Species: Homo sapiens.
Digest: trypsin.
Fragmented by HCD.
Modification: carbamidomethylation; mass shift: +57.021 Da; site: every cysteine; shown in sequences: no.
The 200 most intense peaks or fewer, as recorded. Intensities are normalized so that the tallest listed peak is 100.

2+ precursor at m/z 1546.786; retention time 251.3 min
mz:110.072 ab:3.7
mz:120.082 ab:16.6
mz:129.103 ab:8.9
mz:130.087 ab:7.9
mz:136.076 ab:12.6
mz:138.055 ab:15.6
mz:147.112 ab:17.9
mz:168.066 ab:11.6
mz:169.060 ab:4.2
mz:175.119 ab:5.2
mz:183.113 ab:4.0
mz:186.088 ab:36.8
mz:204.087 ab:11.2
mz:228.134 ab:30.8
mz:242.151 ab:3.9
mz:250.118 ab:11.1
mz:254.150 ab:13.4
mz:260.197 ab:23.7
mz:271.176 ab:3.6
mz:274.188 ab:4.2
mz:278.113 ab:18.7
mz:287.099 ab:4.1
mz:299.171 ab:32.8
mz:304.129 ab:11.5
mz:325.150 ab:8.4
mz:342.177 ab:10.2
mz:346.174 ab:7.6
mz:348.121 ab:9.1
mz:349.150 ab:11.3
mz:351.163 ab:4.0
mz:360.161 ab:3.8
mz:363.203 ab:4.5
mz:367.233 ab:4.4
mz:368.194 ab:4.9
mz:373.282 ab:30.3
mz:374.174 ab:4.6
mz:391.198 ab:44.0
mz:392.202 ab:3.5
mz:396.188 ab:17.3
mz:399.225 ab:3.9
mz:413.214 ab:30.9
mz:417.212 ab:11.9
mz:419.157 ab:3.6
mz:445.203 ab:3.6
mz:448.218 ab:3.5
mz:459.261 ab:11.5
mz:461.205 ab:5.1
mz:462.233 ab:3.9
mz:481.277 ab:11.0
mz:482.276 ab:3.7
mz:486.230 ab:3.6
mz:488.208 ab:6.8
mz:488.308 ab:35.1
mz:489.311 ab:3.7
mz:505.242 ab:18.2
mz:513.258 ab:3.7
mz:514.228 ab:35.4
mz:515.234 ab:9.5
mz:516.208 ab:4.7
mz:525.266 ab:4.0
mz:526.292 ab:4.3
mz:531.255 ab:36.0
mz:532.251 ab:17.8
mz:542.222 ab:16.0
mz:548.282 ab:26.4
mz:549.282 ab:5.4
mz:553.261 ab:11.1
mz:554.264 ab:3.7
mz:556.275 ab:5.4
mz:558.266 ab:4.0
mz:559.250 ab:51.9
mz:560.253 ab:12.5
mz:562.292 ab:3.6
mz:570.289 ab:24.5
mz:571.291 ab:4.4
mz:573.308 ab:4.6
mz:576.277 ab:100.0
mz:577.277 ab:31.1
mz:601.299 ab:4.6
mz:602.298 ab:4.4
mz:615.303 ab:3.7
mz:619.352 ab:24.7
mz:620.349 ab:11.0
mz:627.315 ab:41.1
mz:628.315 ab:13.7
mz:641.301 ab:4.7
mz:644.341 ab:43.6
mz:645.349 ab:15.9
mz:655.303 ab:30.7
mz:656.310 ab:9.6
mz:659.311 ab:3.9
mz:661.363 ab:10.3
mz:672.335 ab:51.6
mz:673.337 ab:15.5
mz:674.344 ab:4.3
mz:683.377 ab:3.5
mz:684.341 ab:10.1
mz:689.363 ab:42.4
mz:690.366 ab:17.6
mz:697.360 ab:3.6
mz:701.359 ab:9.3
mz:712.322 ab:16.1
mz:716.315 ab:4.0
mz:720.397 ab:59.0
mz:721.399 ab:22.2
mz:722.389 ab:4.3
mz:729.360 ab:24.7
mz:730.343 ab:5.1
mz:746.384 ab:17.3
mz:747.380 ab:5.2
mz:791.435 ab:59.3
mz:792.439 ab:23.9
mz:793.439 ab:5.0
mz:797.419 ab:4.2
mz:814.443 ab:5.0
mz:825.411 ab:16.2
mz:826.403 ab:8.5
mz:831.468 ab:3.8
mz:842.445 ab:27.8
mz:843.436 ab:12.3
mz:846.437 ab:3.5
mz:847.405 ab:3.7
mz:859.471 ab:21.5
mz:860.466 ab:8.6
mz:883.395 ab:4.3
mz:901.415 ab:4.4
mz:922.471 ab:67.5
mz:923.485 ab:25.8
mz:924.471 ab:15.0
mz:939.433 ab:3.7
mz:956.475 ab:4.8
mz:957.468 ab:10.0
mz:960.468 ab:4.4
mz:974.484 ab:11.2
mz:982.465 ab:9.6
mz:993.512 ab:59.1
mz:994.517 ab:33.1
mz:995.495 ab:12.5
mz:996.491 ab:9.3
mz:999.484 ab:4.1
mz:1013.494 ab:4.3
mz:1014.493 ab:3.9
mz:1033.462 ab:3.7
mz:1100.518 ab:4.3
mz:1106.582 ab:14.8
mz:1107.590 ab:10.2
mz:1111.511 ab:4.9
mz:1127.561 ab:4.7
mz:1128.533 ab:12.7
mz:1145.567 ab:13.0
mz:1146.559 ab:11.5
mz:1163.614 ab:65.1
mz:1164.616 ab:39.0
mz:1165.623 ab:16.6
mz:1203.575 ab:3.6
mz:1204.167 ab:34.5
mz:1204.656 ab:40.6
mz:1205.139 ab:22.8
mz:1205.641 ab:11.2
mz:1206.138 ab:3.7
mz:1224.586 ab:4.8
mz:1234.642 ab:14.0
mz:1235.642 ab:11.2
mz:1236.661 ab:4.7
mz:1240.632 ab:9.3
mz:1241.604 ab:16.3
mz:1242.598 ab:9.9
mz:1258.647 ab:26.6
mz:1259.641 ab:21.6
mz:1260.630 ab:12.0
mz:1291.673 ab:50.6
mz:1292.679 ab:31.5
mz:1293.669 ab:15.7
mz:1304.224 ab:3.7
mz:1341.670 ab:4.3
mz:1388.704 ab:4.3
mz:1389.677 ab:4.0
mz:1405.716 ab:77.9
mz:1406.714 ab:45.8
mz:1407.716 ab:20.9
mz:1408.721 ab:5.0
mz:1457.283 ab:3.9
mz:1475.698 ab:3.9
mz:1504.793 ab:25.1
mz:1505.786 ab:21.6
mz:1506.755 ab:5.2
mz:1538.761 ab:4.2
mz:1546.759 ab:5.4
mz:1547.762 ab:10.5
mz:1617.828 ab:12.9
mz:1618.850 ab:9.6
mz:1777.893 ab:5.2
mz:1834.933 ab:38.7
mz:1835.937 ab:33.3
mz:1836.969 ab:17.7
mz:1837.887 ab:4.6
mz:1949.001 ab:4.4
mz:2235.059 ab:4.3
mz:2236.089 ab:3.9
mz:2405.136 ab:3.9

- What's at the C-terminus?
  That is lysine (K).

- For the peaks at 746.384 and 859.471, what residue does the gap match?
  The two peaks differ by 113.087; this matches leucine or isoleucine (L/I), residue mass 113.084.

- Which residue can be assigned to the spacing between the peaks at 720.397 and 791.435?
  Between the peaks lies a gap of 71.038, matching alanine (A), for which the residue mass is 71.037.

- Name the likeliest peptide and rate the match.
  ANLNYIGLDGNIGCLVNGAGLAMATMDIIK, 0.99

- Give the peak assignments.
  147.112 is y1, 260.197 is y2, 373.282 is y3, 488.308 is y4, 619.352 is y5, 720.397 is y6, 791.435 is y7, 922.471 is y8, 993.512 is y9, 1106.582 is y10, 1163.614 is y11, 1234.642 is y12, 1291.673 is y13, 1405.716 is y14, 1504.793 is y15, 1777.893 is y17, 1834.933 is y18, 186.088 is b2, 299.171 is b3, 413.214 is b4, 576.277 is b5, 689.363 is b6, 746.384 is b7, 859.471 is b8, 974.484 is b9, 1145.567 is b11, 1258.647 is b12, 1475.698 is b14, 129.103 is y1-H2O, 130.087 is y1-NH3, 1388.704 is y14-NH3, 169.060 is b2-NH3, 396.188 is b4-NH3, 558.266 is b5-H2O, 559.250 is b5-NH3, 672.335 is b6-NH3, 729.360 is b7-NH3, 842.445 is b8-NH3, 956.475 is b9-H2O, 957.468 is b9-NH3, 1013.494 is b10-H2O, 1127.561 is b11-H2O, 1128.533 is b11-NH3, 1240.632 is b12-H2O, 1241.604 is b12-NH3, 271.176 is a3, 548.282 is a5, 661.363 is a6, 831.468 is a8, 228.134 is int NL, 242.151 is int AGL, 250.118 is int NY-CO, 278.113 is int NY, 287.099 is int DGN, 342.177 is int NLN, 348.121 is int TMD, 360.161 is int MDI, 391.198 is int LNY, 399.225 is int IGLD, 419.157 is int ATMD, 448.218 is int NYIG, 461.205 is int TMDI, 505.242 is int NLNY, 136.076 is imm. Y, 392.202 is int LNY isotope, 489.311 is y4 isotope, 549.282 is a5 isotope, 560.253 is b5-NH3 isotope, 577.277 is b5 isotope, 620.349 is y5 isotope, 673.337 is b6-NH3 isotope, 674.344 is b6-NH3 2nd isotope, 690.366 is b6 isotope, 721.399 is y6 isotope, 792.439 is y7 isotope, 793.439 is y7 2nd isotope, 994.517 is y9 isotope, 1014.493 is b10-H2O isotope, 1107.590 is y10 isotope, 1164.616 is y11 isotope, 1165.623 is y11 2nd isotope, 1235.642 is y12 isotope, 1242.598 is b12-NH3 isotope, 1259.641 is b12 isotope, 1292.679 is y13 isotope, 1406.714 is y14 isotope, 1407.716 is y14 2nd isotope, 1408.721 is y14 3rd isotope, 1505.786 is y15 isotope, 1835.937 is y18 isotope

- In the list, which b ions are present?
  b2, b3, b4, b5, b6, b7, b8, b9, b11, b12 and b14.

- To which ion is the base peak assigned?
  The signal at m/z 576.277 corresponds to b5, namely the first 5 residues (ANLNY), charge 1+.